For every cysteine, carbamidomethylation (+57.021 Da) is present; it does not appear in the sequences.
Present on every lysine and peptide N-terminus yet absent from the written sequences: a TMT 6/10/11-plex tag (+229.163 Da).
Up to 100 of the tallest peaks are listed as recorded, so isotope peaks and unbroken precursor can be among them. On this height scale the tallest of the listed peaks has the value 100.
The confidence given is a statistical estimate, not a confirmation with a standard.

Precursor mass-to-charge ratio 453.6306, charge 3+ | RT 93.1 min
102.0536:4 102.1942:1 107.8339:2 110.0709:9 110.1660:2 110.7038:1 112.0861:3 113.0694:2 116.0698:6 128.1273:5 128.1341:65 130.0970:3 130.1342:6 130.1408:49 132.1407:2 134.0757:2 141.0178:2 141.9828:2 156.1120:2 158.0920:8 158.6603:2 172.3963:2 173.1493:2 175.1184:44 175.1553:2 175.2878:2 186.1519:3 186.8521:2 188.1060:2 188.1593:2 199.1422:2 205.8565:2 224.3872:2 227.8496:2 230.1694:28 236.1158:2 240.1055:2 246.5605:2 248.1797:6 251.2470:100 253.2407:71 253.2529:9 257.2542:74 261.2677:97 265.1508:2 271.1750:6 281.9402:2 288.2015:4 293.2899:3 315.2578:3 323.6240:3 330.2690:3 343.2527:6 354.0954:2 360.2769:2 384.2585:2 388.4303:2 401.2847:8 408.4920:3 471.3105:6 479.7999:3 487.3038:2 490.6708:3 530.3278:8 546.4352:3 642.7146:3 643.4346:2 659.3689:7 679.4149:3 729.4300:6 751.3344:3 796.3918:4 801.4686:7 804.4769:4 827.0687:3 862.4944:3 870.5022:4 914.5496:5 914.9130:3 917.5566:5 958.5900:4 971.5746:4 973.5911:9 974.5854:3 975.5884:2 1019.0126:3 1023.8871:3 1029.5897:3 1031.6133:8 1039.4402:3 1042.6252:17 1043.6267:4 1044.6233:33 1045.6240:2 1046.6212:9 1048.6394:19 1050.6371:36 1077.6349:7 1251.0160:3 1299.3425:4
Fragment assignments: y1 +R = 175.1184 | y2 +I = 288.2015 | y3 +L = 401.2847 | y4 +E = 530.3278 | y5 +E = 659.3689 | b1 +L = 343.2527 | b4 +KEE = 958.5900 | b4++ = 479.7999 | y1-NH3 = 158.0920 | y2-NH3 = 271.1750 | y3-NH3 = 384.2585 | a1 = 315.2578 | imm E = 102.0536 | imm R-NH3 = 112.0861 | intact tag = 230.1694 | reporter = 128.1273 | reporter = 128.1341 | reporter = 130.1342 | reporter = 130.1408
Top candidate: LKEELIR
Certainty: moderate, 65%
Competing matches: IKEELIR (very low, 25%)
These differ only by I and L, which have the same mass.
Precursor neutral mass: 1357.870 Da

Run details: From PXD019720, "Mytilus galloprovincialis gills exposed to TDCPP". Sample from Mytilus galloprovincialis. Recorded for this sample: run type: fraction series; material: gills; mixed conditions: control, solvent control (acetone) and TDCPP 10 µg/L at 7 and 28 days; extract: high pH reversed-phase peptide fraction; fraction: fraction 5. Digestion enzyme: trypsin. Spectra from LTQ Orbitrap Elite.